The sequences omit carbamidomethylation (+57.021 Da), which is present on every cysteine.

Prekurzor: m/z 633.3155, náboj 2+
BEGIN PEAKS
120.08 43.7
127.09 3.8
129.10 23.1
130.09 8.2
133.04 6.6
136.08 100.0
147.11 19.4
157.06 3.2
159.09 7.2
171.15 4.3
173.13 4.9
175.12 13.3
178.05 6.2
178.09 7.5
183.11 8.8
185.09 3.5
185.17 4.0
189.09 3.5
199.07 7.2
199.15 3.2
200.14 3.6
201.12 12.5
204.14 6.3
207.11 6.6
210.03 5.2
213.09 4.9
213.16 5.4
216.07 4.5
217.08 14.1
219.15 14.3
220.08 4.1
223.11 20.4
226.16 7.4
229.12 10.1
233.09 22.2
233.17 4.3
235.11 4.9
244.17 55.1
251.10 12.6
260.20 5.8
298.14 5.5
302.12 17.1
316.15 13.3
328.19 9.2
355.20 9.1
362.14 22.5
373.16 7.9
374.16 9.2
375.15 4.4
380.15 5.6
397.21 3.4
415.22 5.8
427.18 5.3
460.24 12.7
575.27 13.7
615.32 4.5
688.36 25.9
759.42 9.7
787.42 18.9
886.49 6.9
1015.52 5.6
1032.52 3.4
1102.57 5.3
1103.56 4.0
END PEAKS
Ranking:
1. YSEVVLDSEPK, 99%
Mods: none
Molecular formula: C56H88N12O21
Theoretical neutral mass: 1264.6187 Da
Precursor mass error: -1.8 ppm
Explained intensity: 66%
Bond coverage: 9 of 10
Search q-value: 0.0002
Order not shown by the fragments: S8-E9
Marked peaks: 129.10 -> y1-H2O, 130.09 -> y1-NH3, 136.08 -> immonium Y, 147.11 -> y1, 171.15 -> int. VV-CO, 185.17 -> int. VL-CO, 189.09 -> int. SE-CO, 199.07 -> int. SE-H2O, 199.15 -> int. VV, 201.12 -> int. EV-CO, 213.16 -> int. VL, 217.08 -> int. SE, 223.11 -> a2, 226.16 -> y2-H2O, 229.12 -> int. EV, 233.09 -> b2-H2O, 244.17 -> y2, 251.10 -> b2, 298.14 -> int. SEV-H2O, 316.15 -> int. SEV, 328.19 -> int. EVV, 355.20 -> y3-H2O, 362.14 -> b3-H2O, 380.15 -> b3, 415.22 -> int. SEVV, 460.24 -> y4, 575.27 -> y5, 688.36 -> y6, 787.42 -> y7, 886.49 -> y8, 1102.57 -> y10

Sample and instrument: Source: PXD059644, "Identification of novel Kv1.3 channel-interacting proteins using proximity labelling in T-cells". Derived from Homo sapiens. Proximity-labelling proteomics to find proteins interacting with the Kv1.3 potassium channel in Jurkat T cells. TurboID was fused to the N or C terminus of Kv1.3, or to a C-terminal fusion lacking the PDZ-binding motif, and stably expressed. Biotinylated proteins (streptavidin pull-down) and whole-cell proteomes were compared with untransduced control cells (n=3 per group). Experimental condition: strain: Jurkat clone E6-1; material: cells; medium: RPMI-1640 with 10% FBS. Digested with trypsin. Data were collected on Q Exactive. Where isotope peaks gave a fragment's charge, it was converted to its singly charged m/z.